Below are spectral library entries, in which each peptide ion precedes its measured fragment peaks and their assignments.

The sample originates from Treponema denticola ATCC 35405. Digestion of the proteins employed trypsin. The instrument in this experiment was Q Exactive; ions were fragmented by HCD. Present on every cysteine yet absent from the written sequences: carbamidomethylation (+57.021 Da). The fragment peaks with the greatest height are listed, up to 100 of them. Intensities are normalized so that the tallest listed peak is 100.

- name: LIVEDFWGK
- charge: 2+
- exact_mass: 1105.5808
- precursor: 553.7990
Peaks
(120.081,33) <Imm-F>
(129.102,34) <y1-18>
(130.065,8)
(130.086,10) <y1-17>
(132.081,1)
(136.076,9)
(143.118,1)
(147.113,25) <y1>
(159.092,36) <Imm-W>
(159.113,2)
(162.092,3)
(170.060,3)
(171.113,1)
(173.129,3)
(175.087,4)
(175.119,6)
(183.112,1)
(183.149,4)
(185.165,6) <internal IV-28>
(186.124,6) <y2-18>
(187.087,2)
(187.108,1) <y2-17>
(199.072,1)
(199.162,2)
(199.181,100) <a2>
(201.124,12) <internal VE-28>
(204.135,33) <y2>
(211.145,4)
(213.160,4) <internal IV>
(215.139,1)
(227.066,3) <internal ED-18>
(227.153,1)
(227.176,27) <b2>
(229.118,14) <internal VE>
(231.149,1)
(233.129,33)
(233.165,1)
(235.108,8) <internal DF-28>
(243.113,1)
(244.108,1) <internal WG>
(245.076,12) <internal ED>
(246.157,5)
(261.123,37)
(261.157,2)
(262.122,1)
(263.104,3) <internal DF>
(276.172,7)
(283.144,5)
(294.182,39)
(306.160,6) <internal FW-28>
(334.155,6) <internal FW>
(344.146,39) <internal VED>
(345.193,3)
(346.141,1)
(370.178,1)
(372.205,1) <y3-18>
(373.188,5) <y3-17>
(390.214,35) <y3>
(391.174,1) <internal FWG>
(392.145,9) <internal EDF>
(408.192,6)
(449.182,4) <internal DFW>
(457.245,11)
(463.219,11)
(485.205,2)
(488.285,3)
(491.213,6) <internal VEDF>
(506.206,2) <internal DFWG>
(532.223,1)
(537.283,15) <y4>
(578.227,3) <internal EDFW>
(601.369,3)
(632.278,2)
(633.297,1)
(635.246,3)
(649.300,3)
(652.308,12) <y5>
(677.296,3)
(698.424,6)
(734.319,3)
(763.344,3) <y6-18>
(781.352,11) <y6>
(788.418,1)
(789.416,2)
(880.422,18) <y7>
(993.510,2) <y8>
//
Confidence in the match: 99%

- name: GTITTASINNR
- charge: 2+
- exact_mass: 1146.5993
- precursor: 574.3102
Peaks
(120.081,40)
(129.066,6)
(129.102,100)
(130.087,36)
(131.082,10) <a2>
(136.076,27)
(139.087,6)
(141.066,12) <b2-18>
(141.102,9)
(143.082,34)
(147.113,58)
(157.098,18)
(158.093,16) <y1-17>
(159.077,14) <b2>
(159.092,11)
(159.113,8)
(161.092,27)
(167.082,17)
(169.097,9)
(171.077,12)
(171.113,7)
(173.093,9)
(173.129,10)
(175.119,60) <y1>
(185.092,19)
(185.128,6)
(187.108,12)
(187.144,12)
(189.087,15)
(191.118,8)
(197.129,10)
(198.088,6)
(199.109,7)
(201.123,10)
(204.134,10)
(212.103,6)
(215.139,17)
(223.156,8)
(226.119,47)
(226.156,6)
(227.101,11)
(228.135,6)
(239.114,13)
(240.135,7)
(242.187,7)
(244.108,7)
(244.130,39)
(244.166,8) <a3>
(251.151,9)
(254.150,20) <b3-18>
(255.109,7)
(258.144,12)
(260.197,39)
(272.136,20) <y2-17>
(276.156,8)
(281.126,12)
(287.171,15)
(289.162,84) <y2>
(297.156,11) <internal SIN-18>
(298.142,6)
(299.139,7)
(311.171,9)
(315.167,83) <internal SIN>
(329.183,6)
(331.234,29)
(352.125,6)
(355.199,7) <b4-18>
(367.198,8)
(368.157,11)
(371.230,6)
(373.209,7) <b4>
(375.235,6)
(383.168,8)
(383.229,8)
(386.177,13) <y3-17>
(400.257,13)
(403.207,12) <y3>
(410.242,11)
(420.720,6)
(430.304,6)
(464.759,6)
(503.256,8)
(508.182,6)
(516.291,13) <y4>
(525.210,6)
(551.261,22)
(561.335,16)
(603.322,40) <y5>
(666.285,17)
(674.359,46) <y6>
(690.379,18)
(761.416,17)
(775.407,50) <y7>
(832.429,10)
(840.438,9)
(848.447,12)
(876.454,50) <y8>
(895.357,41)
(962.488,7)
(1008.439,22)
//
Confidence in the match: 99%

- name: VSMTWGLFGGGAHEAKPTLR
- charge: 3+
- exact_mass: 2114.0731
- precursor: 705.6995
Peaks
(120.081,76) <Imm-F>
(128.107,11)
(129.066,8) <internal GA>
(129.102,36)
(130.065,22)
(130.086,13)
(132.081,11)
(136.076,58)
(143.082,12)
(143.118,14) <internal GL-28>
(147.113,16)
(155.081,9)
(156.077,9)
(159.092,53) <Imm-W>
(159.113,29) <a2>
(160.080,11)
(169.098,13) <b2-18>
(169.134,12)
(170.061,7)
(171.113,11) <internal GL>
(173.129,8)
(175.119,52) <y1>
(187.088,7)
(187.108,32) <b2>
(191.085,12) <internal SM-28>
(193.097,17)
(197.129,29)
(201.123,12)
(205.100,14) <internal MT-28>
(215.085,10) <internal MT-18>
(219.080,12) <internal SM>
(219.113,7)
(225.124,7)
(227.083,7)
(228.098,7)
(233.095,18) <internal MT>
(244.109,30) <internal WG>
(253.130,7)
(260.139,23) <internal TW-28>
(267.109,14) <internal HE>
(270.107,50)
(288.134,19) <internal TW>
(300.137,25) <b3-18>
(302.118,18) <internal SMT-18>
(320.127,17) <internal SMT>
(345.157,23) <internal TWG>
(355.198,14)
(357.192,11) <internal WGL>
(360.192,6)
(362.186,7)
(380.169,6)
(383.197,12)
(401.185,9) <b4-18>
(419.197,10) <b4>
(476.273,32) <y8(2+)>
(486.304,100) <y4>
(488.197,7)
(499.244,8)
(509.211,10)
(518.262,12)
(527.238,8)
(540.304,9) <y10(2+)>
(568.812,18) <y11(2+)>
(595.812,13)
(597.323,58) <y12(2+)>
(614.400,21) <y5>
(645.370,34)
(656.286,8)
(661.852,8) <y13-18(2+)>
(662.353,11) <y13-18(2+) iso1>
(669.343,7)
(670.858,81) <y13(2+)>
(685.437,66) <y6>
(697.338,12)
(708.341,7)
(727.406,21) <y14(2+)>
(746.907,7) <y15-18(2+)>
(747.407,9) <y15-18(2+) iso1>
(755.911,63) <y15(2+)>
(797.459,7) <y7-17>
(808.432,42)
(814.480,55) <y7>
(826.389,8)
(840.437,11) <y16-17(2+)>
(848.952,21) <y16(2+)>
(855.422,10)
(899.468,9) <y17(2+)>
(921.515,18)
(951.539,41) <y8>
(1022.568,11) <y9>
(1025.520,7)
(1031.569,11)
(1036.542,17)
(1079.601,14) <y10>
(1093.566,37)
(1136.620,21) <y11>
(1190.612,17)
(1193.641,61) <y12>
(1340.711,37) <y13>
(1510.815,11) <y15>
//
Confidence in the match: 99%

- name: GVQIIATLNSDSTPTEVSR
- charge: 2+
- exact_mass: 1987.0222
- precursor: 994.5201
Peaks
(120.081,4)
(128.107,4)
(129.102,25) <a2>
(131.082,3)
(136.076,7)
(138.055,8)
(147.113,6)
(155.118,3)
(157.098,21) <b2>
(158.093,3) <y1-17>
(159.077,7)
(164.196,3)
(168.066,3)
(171.113,3)
(173.129,3)
(175.119,16) <y1>
(187.072,3)
(197.129,4)
(199.181,3) <internal II-28>
(201.124,3) <internal EV-28>
(214.155,8) <internal QI-28>
(227.176,5) <internal II>
(228.134,8) <internal VQ>
(229.119,3) <internal EV>
(242.150,14) <internal QI>
(246.157,12)
(257.161,4) <a3>
(262.151,11) <y2>
(266.151,4)
(268.167,4)
(284.161,5)
(285.156,100) <b3>
(288.119,15)
(303.179,6)
(328.154,3) <internal PTE>
(338.208,3)
(341.217,4) <internal VQI>
(353.219,8)
(355.234,3) <internal QII>
(356.193,4)
(361.220,10) <y3>
(369.176,3)
(370.246,8) <a4>
(387.187,10) <internal STPT>
(398.241,37) <b4>
(424.260,4)
(427.218,3) <internal PTEV>
(466.303,3)
(469.282,6)
(483.328,3) <a5>
(490.264,3) <y4>
(497.238,5)
(500.274,4)
(511.325,9) <b5>
(515.247,3)
(537.339,3)
(552.313,3)
(570.326,5)
(594.364,4)
(614.322,5)
(665.404,5) <b7-18>
(671.338,6) <y6-17>
(683.410,3) <b7>
(688.364,28) <y6>
(745.371,3)
(786.455,4)
(789.411,6) <y7>
(831.373,4)
(832.413,3)
(857.484,4)
(858.435,4) <y8-18>
(876.443,42) <y8>
(902.412,3)
(928.530,5)
(973.442,7)
(976.473,3)
(991.471,10) <y9>
(1060.495,3) <y10-18>
(1072.511,4)
(1078.504,18) <y10>
(1143.563,5)
(1144.548,5)
(1174.540,3) <y11-18>
(1175.521,9) <y11-17>
(1192.545,40) <y11>
(1242.618,3)
(1288.614,3) <y12-17>
(1305.629,24) <y12>
(1362.646,5)
(1373.670,3)
(1374.670,3)
(1388.683,6)
(1389.665,6)
(1406.678,36) <y13>
(1433.688,4)
(1459.709,8) <y14-18>
(1477.715,50) <y14>
(1572.794,4) <y15-18>
(1590.798,26) <y15>
(1703.873,7) <y16>
//
Confidence in the match: 99%

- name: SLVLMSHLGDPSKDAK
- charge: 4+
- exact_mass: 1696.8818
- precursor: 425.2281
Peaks
(120.081,17)
(128.107,12)
(129.102,37) <y1-18>
(130.086,13) <y1-17>
(136.076,9)
(142.123,3)
(143.118,3)
(147.113,18) <y1>
(152.107,3)
(155.118,3)
(157.097,2)
(157.134,3)
(158.093,3)
(159.113,3)
(169.134,12)
(171.113,2)
(173.129,100) <a2>
(175.119,14)
(179.093,2)
(183.113,2) <b2-18>
(185.092,3)
(185.129,3)
(185.165,25)
(186.123,2)
(187.144,6)
(197.104,3)
(197.129,5)
(197.165,3)
(199.144,2)
(199.181,2)
(200.139,3) <y2-18>
(201.124,20) <b2>
(204.135,6)
(207.088,2)
(208.072,2)
(213.160,8)
(215.139,14)
(216.134,3)
(217.137,6)
(218.150,19) <y2>
(221.104,6)
(223.157,6)
(225.099,15)
(226.119,3)
(242.151,5)
(243.134,4)
(244.130,2)
(249.098,10)
(251.151,7)
(256.166,2)
(286.139,3) <internal LGD>
(291.139,2)
(305.161,6)
(306.120,6)
(313.187,7) <internal PSK>
(314.178,2) <y6-18(2+)>
(315.168,2) <y3-18>
(317.219,2)
(320.117,2)
(322.187,4)
(323.182,5) <y6(2+)>
(331.161,2) <internal SKD>
(333.177,8) <y3>
(338.129,7) <internal MSH-18>
(338.183,6) <internal SHL>
(356.139,11) <internal MSH>
(361.198,4)
(408.724,2)
(410.204,5)
(423.199,10) <internal HLGD>
(428.214,10) <internal DPSK>
(435.271,2)
(441.229,4)
(451.213,2)
(461.276,3) <y4>
(469.224,6) <internal LMSH>
(492.293,14)
(499.252,5) <internal PSKDA>
(506.310,6)
(510.232,7)
(517.260,2)
(534.280,3) <y10(2+)>
(548.305,6) <y5>
(577.795,2) <y11(2+)>
(582.322,2)
(598.301,2)
(600.262,2)
(607.320,15)
(617.342,2)
(623.272,3)
(627.355,2)
(635.353,10)
(641.270,5)
(643.316,2) <y12(2+)>
(645.357,24) <y6>
(718.356,3)
(736.376,14)
(754.354,4)
(817.405,8) <y8>
(930.489,6) <y9>
//
Confidence in the match: 99%

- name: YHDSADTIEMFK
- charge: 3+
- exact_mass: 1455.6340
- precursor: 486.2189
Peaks
(120.081,81) <Imm-F>
(126.055,9)
(127.087,11)
(128.107,8)
(129.066,11)
(129.102,100) <y1-18>
(130.087,48) <y1-17>
(136.076,86) <Imm-Y>
(141.066,8)
(141.103,10)
(143.118,9)
(147.113,78) <y1>
(155.082,13)
(155.118,21)
(158.092,13)
(159.093,7)
(160.079,48)
(166.061,10)
(167.082,8)
(167.093,63)
(169.097,7)
(169.134,13)
(173.129,24)
(175.119,62)
(183.113,10)
(183.149,12)
(185.092,19)
(187.144,13)
(189.087,7)
(196.145,31)
(197.129,27)
(199.181,16)
(201.124,24)
(204.135,14)
(205.101,15)
(209.105,7)
(211.145,8)
(213.087,31)
(214.155,15)
(215.139,13)
(217.136,13)
(219.115,28)
(221.128,11)
(223.108,9)
(224.140,20)
(227.176,22)
(229.118,7)
(233.096,14)
(235.144,20)
(239.138,8)
(240.134,7)
(242.187,8)
(243.132,12)
(244.166,10)
(247.109,7)
(249.123,8)
(251.099,7)
(253.093,17)
(258.145,8)
(260.197,35)
(261.090,11)
(266.124,10)
(273.135,8) <a2>
(275.171,13)
(279.096,7)
(283.145,8)
(284.102,14)
(284.160,8)
(294.154,12)
(294.182,32) <y2>
(301.130,41) <b2>
(358.173,10)
(366.130,35)
(373.280,8)
(375.201,9)
(386.182,32) <y10(3+)>
(400.231,17)
(416.157,13) <b3>
(425.223,12) <y3>
(435.718,8)
(436.219,9)
(467.175,10)
(479.212,9)
(506.240,24)
(526.189,7)
(529.274,9)
(536.256,16) <y4-18>
(541.759,8)
(542.257,11)
(554.267,17) <y4>
(567.258,11)
(569.311,8)
(577.277,54)
(662.332,10)
(689.254,8) <b6>
(724.407,8)
(726.360,7)
(738.403,9)
(740.443,7)
(771.356,9)
//
Confidence in the match: 99%